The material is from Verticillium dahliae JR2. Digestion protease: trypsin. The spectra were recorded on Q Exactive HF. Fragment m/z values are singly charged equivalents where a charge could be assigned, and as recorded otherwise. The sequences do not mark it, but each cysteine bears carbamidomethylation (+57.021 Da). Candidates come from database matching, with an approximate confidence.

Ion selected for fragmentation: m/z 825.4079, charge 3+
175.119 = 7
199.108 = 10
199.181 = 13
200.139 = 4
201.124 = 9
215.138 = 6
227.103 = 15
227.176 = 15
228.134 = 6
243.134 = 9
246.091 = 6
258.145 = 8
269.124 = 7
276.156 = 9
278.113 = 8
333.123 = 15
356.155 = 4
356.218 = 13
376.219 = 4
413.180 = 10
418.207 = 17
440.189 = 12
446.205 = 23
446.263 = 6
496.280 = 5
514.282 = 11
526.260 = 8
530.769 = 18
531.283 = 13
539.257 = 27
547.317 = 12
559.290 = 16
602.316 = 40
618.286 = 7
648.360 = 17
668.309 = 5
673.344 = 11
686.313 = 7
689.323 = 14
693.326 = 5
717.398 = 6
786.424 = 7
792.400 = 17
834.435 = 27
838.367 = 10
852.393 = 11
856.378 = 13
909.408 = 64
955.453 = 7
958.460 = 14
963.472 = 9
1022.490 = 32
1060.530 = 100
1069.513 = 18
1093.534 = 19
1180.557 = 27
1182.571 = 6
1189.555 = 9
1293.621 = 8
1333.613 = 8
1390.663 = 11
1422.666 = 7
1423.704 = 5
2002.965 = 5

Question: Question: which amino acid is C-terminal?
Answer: Lysine, symbol K.

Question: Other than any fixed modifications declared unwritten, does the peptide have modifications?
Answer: No, none.

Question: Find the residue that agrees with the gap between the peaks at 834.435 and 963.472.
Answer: The gap comes to 129.037. The residue that fits is glutamate (E), residue mass 129.043.

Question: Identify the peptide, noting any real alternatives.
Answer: ISMNLPGNSGLGGSEPEWTTAVEK (probable, 90%)

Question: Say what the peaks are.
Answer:
m/z 276.156: y2
m/z 446.263: y4
m/z 547.317: y5
m/z 648.360: y6
m/z 834.435: y7
m/z 963.472: y8
m/z 1060.530: y9
m/z 530.769: y9++
m/z 1189.555: y10
m/z 1333.613: y12
m/z 1390.663: y13
m/z 958.460: y19++
m/z 201.124: b2
m/z 446.205: b4
m/z 559.290: b5
m/z 258.145: y2-H2O
m/z 1180.557: b13-H2O
m/z 228.134: int. GLG
m/z 269.124: int. PGN
m/z 333.123: int. SMN
m/z 356.155: int. PGNS
m/z 413.180: int. PEW
m/z 526.260: int. PGNSGL
m/z 686.313: int. PEWTTA